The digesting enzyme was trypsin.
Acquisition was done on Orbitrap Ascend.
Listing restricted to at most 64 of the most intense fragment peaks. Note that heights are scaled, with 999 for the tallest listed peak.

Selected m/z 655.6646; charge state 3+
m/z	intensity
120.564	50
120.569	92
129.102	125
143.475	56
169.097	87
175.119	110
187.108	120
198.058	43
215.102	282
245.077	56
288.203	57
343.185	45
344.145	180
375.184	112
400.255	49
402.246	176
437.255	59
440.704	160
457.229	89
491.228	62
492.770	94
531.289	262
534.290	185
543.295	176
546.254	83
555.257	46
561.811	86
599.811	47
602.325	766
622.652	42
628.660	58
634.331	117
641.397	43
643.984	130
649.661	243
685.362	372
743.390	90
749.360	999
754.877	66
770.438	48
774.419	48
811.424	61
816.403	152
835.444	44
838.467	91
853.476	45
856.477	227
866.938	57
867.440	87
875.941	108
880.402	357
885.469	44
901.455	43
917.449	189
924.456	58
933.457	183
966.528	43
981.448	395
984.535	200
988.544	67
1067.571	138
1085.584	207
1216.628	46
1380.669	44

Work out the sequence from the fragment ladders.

Neutral mass 1963.972 Da (precursor m/z 655.6646, 3+).

Series: y; read from: C-terminus; start: water plus a proton (19.018):
y1 175.119: +156.101 = R
y2 288.203: +113.084 = L/I
y3 402.246: +114.043 = N
y4 531.289: +129.043 = E
y5 602.325: +71.036 = A
y6 749.360: +147.035 = M(+15.99)
y7 880.402: +131.042 = M
y8 981.448: +101.046 = T
y ion 1380.669: +399.221 = a gap (residues unknown)
Intact peptide (MH+) less the final y ion: 584.31 = a gap (residues unknown)

Start at 1.007 (a proton) and follow the b series from the N-terminus:
b2 215.102: +214.095 = perhaps D + V (order unknown)
b3 344.145: +129.043 = E
b4 457.229: +113.084 = L/I
b ion 743.390: +286.161 = a gap (residues unknown)
b ion 856.477: +113.087 = L/I
b ion 984.535: +128.058 = Q
b ion 1085.584: +101.049 = T
b ion 1216.628: +131.044 = M

Given the precursor mass, the b ion at 457.229 and the y ion at 1380.669 break bonds that are 128.09 apart: K
Given the precursor mass, the b ion at 743.390 and the y ion at 1380.669 break bonds that are 158.07 apart: perhaps A + S, or G + T (order unknown)

The steps fix <214.095>ELK<158.07>LQTMM[Oxidation]AENLR, where a mass stands for residues that they leave open. Leu and Ile weigh the same, so both are written L.

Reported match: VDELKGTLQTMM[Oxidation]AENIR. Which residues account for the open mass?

The gap of 214.095 is VD, calculated 214.095.
The gap of 158.07 is GT, calculated 158.069.
The whole peptide comes to 1963.971 Da, against 1963.972 measured.

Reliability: 0.99
Ions assigned: y1 at 175.119 | a2 at 187.108 | b2 at 215.102 | int(DE) at 245.077 | y2 at 288.203 | y6-CH4SO^2+ at 343.185 | b3 at 344.145 | y6^2+ at 375.184 | int(LKGT) at 400.255 | y3 at 402.246 | y7^2+ at 440.704 | b4 at 457.229 | y8^2+ at 491.228 | b9^2+ at 492.770 | y4 at 531.289 | b10-H2O^2+ at 534.290 | b10^2+ at 543.295 | y9-H2O^2+ at 546.254 | y9^2+ at 555.257 | b11-H2O^2+ at 599.811 | y5 at 602.325 | parent-CH4SO^3+ at 634.331 | parent-H2O^3+ at 649.661 | y6-CH4SO at 685.362 | b7 at 743.390 | y6 at 749.360 | y13^2+ at 754.877 | y14^2+ at 811.424 | y7-CH4SO at 816.403 | b8-H2O at 838.467 | b8 at 856.477 | y15-H2O^2+ at 866.938 | y15-H2O^2+ isotope at 867.440 | y15^2+ at 875.941 | y7 at 880.402 | y16-CH4SO^2+ at 901.455 | y8-CH4SO at 917.449 | y16-H2O^2+ at 924.456 | y16^2+ at 933.457 | b9-H2O at 966.528 | y8 at 981.448 | b9 at 984.535 | b10-H2O at 1067.571 | b10 at 1085.584 | b11 at 1216.628 | y12 at 1380.669